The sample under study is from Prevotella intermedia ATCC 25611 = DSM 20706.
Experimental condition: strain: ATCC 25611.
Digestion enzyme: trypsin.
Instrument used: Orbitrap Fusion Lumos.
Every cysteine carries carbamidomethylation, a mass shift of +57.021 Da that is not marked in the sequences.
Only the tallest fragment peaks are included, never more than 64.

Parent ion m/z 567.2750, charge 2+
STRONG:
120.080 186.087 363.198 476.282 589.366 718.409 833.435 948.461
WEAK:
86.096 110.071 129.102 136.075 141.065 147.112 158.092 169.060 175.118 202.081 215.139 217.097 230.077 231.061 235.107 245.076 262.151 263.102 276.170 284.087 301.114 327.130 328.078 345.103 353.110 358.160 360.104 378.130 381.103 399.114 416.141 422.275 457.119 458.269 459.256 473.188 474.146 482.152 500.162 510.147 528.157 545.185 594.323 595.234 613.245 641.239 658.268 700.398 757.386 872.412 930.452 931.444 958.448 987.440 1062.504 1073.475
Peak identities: y(1) at 175.12 | y(2) at 262.15 | y(3) at 363.20 | y(4) at 476.28 | y(5) at 589.37 | y(6) at 718.41 | y(7) at 833.44 | y(8) at 948.46 | y(9) at 1062.50 | b(2) at 186.09 | b(3) at 301.11 | b(4) at 416.14 | b(5) at 545.19 | b(6) at 658.27 | y(4)-H2O at 458.27 | y(4)-NH3 at 459.26 | y(6)-H2O at 700.40 | y(8)-H2O at 930.45 | y(8)-NH3 at 931.44 | b(2)-NH3 at 169.06 | b(3)-NH3 at 284.09 | b(4)-NH3 at 399.11 | b(5)-NH3 at 528.16 | b(6)-NH3 at 641.24 | a(2) at 158.09 | internal-ND-CO at 202.08 | internal-LT at 215.14 | internal-ND at 230.08 | internal-DD at 231.06 | internal-DE at 245.08 | internal-NDD at 345.10 | internal-DEI at 358.16 | internal-DDE at 360.10 | internal-DDEI at 473.19 | internal-NDDE at 474.15 | Imm-L/I at 86.10
Peptide: ANDDEILTSR
How sure: very high, 99%
Alternatives: none found
Modifications: none
Formula: C45H76N14O20
Precursor error: -0.5 ppm
Explained intensity: 75%
Cleavages seen: 9 of 9
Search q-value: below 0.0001
Protein match: Polyribonucleotide nucleotidyltransferase (pnp, A0A2G9IGZ6)
Location: 84-93
Observed mass: 1132.535 Da
Order not shown by the fragments: none
Likely interfering peptide: FDDYGDFKK (2+, m/z 567.76): y(1) at 147.11 | b(2) at 263.10 | b(3) at 378.13 | y(3) at 422.28 | y(5) at 594.32 | y(6) at 757.39 | y(7) at 872.41 | y(8) at 987.44